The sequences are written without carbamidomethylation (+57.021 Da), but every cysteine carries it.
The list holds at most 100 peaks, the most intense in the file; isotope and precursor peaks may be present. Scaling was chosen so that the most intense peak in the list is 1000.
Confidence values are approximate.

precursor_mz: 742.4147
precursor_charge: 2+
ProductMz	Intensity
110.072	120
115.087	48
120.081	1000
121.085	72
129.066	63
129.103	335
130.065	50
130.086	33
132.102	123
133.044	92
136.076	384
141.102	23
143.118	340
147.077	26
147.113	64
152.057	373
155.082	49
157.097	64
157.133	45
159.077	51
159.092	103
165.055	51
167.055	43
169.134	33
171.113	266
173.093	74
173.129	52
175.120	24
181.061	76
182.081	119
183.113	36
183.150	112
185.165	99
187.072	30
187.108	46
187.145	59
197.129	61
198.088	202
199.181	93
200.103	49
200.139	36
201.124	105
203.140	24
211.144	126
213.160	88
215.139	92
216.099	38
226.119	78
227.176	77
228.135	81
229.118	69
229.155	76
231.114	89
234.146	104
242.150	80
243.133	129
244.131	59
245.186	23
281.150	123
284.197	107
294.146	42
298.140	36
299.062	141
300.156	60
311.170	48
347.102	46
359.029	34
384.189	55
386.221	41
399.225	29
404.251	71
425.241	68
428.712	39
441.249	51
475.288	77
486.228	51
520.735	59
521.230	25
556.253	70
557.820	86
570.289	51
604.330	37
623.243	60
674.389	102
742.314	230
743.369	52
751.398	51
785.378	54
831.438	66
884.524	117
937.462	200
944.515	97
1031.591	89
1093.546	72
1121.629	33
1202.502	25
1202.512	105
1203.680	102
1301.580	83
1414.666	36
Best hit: GLLDKFPLFTAVY
Estimated confidence: almost certain
Other candidates: none
PTMs: none
Share of listed intensity explained: 32%
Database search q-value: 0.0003
Protein match: Glycerol-3-phosphate dehydrogenase 1-like protein (Gpd1l, Q3ULJ0)
Residues: 316-328
Protein's organism: Mus musculus
Cleavage: one end was not made by the enzyme
Explained peaks:
120.08	imm. F
136.08	imm. Y
143.12	a2
171.11	b2
281.15	y2
182.08	y1
884.52	b8
284.20	b3
674.39	b6
1203.68	b11
1031.59	b9
557.82	b10-H2O++
121.09	imm. F M+1
386.22	b7++
399.23	b4

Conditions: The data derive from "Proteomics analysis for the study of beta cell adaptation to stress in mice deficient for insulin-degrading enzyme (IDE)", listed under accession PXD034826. The sample originates from Mus musculus. Recorded for this sample: strain: NOD; material: pancreatic islets. Proteolytic enzyme: trypsin. Data were collected on timsTOF. Where isotope peaks gave a fragment's charge, it was converted to its singly charged m/z.